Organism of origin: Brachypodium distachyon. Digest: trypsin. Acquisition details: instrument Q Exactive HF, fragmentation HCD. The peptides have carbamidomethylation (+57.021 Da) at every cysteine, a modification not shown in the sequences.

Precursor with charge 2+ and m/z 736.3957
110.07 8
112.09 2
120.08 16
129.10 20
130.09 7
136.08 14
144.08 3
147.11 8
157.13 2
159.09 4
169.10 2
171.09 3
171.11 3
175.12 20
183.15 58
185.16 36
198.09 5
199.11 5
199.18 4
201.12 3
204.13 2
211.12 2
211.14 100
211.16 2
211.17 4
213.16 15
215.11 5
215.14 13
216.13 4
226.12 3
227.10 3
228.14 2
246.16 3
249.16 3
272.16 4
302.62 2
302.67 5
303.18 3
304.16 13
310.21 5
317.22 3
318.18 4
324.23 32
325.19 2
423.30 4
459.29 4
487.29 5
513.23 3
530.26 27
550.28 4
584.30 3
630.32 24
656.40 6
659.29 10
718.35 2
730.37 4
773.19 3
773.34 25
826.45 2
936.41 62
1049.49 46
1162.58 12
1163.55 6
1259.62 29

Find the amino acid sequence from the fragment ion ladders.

Precursor neutral mass is 1470.777 Da (m/z 736.3957, charge state 2+).

With water plus a proton (19.018) as the starting point, the y ladder from the C-terminus reads:
y1 175.12: +156.10 = R
y2 304.16: +129.04 = E
y4 530.26: +226.10 = perhaps E + P (order unknown)
y5 659.29: +129.03 = E
y6 773.34: +114.05 = N
y7 936.41: +163.07 = Y
y8 1049.49: +113.08 = L/I
y9 1162.58: +113.09 = L/I
y10 1259.62: +97.04 = P
Subtract the last y ion from the whole peptide (MH+): 212.16 = perhaps L/I + V (order unknown)

b ions read from the N-terminal end; the starting point is a proton (1.007):
b2 213.16: +212.15 = perhaps L/I + V (order unknown)
b3 310.21: +97.05 = P
b4 423.30: +113.09 = L/I

Putting the steps together: <gap 212.15>PLLYNE<gap 226.10>ER. This is not a full sequence. Read L as L or I.

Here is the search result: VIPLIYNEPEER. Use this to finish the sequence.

Gap 212.15 -> VI (212.152)
Gap 226.10 -> PE (226.095)
Whole peptide: calculated 1470.772 Da, measured 1470.777.

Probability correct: 99%
Peak assignments: R-NH3 immonium (112.09), Y immonium (136.08), y1 (175.12), IP-CO internal (183.15), a2 (185.16), EP-CO internal (199.11), IP internal (211.14), b2 (213.16), EP internal (227.10), y2 (304.16), b3 (310.21), IPL internal (324.23), b4 (423.30), PLIY internal (487.29), y4-NH3 (513.23), y4 (530.26), y10^2+ (630.32), y5 (659.29), PLIYNE internal (730.37), y6 (773.34), y7 (936.41), y8 (1049.49), y9 (1162.58), y10 (1259.62)